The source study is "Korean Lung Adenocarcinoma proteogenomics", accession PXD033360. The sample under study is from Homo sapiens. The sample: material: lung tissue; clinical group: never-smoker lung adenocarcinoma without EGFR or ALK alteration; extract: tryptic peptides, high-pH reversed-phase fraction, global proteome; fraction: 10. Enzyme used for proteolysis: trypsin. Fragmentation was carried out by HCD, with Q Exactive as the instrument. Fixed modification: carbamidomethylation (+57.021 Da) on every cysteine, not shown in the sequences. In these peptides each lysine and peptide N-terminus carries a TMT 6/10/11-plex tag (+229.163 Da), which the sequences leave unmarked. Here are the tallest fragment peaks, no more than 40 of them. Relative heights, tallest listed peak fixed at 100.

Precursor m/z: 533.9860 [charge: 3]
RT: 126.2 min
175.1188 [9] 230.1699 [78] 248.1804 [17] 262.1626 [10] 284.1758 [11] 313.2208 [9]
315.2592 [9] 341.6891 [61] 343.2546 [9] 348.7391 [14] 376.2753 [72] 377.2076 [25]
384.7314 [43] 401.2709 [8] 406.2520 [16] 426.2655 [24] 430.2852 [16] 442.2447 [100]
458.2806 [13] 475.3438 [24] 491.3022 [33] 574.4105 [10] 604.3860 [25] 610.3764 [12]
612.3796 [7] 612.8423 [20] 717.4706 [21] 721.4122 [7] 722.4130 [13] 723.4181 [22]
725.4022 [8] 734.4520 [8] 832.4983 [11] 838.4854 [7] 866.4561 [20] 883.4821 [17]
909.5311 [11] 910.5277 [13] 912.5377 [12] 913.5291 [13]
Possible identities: {"GRPLDDIIDK": "confident, 99%"}
Precursor error: -2.2 ppm
Share of listed intensity explained: 55%
Bonds covered: 5 of 9
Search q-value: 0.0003
Species: Homo sapiens
Order not shown by the fragments: G1-D5
Interpreted peaks: 230.1699 (cleaved tag) | 262.1626 (b3-NH3 2+) | 376.2753 (y1) | 384.7314 (b5 2+) | 426.2655 (b2-NH3) | 442.2447 (b6 2+) | 491.3022 (y2) | 604.3860 (y3) | 612.8423 (b9 2+) | 717.4706 (y4) | 832.4983 (y5) | 866.4561 (b6-NH3) | 883.4821 (b6)